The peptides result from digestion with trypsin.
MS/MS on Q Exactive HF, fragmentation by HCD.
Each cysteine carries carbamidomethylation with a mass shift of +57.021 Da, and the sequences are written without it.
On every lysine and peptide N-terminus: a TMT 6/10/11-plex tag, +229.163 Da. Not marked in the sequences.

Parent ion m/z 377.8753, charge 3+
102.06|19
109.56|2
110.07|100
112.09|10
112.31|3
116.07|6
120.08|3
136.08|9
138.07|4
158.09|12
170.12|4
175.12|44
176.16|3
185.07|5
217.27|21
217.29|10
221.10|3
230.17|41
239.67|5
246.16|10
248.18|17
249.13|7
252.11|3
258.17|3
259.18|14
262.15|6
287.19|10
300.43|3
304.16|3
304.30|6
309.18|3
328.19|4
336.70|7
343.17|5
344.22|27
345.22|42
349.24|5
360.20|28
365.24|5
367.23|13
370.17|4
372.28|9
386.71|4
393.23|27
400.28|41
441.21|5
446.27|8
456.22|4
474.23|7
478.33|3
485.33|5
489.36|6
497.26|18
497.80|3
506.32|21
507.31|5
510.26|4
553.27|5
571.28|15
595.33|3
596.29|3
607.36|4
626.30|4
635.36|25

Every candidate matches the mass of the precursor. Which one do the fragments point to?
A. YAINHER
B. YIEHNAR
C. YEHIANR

B

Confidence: 0.99
Labelled peaks:
110.07 H immonium
175.12 y(1)
230.17 tag ion
360.20 y(3)
393.23 b(1)
635.36 b(3)
506.32 b(2)
102.06 E immonium
497.26 y(4)
158.09 y(1)-NH3
246.16 y(2)
112.09 R-NH3 immonium
136.08 Y immonium
249.13 y(4)^2
365.24 a(1)
343.17 y(3)-NH3
626.30 y(5)
607.36 a(3)
386.71 b(4)^2
478.33 a(2)
252.11 HN internal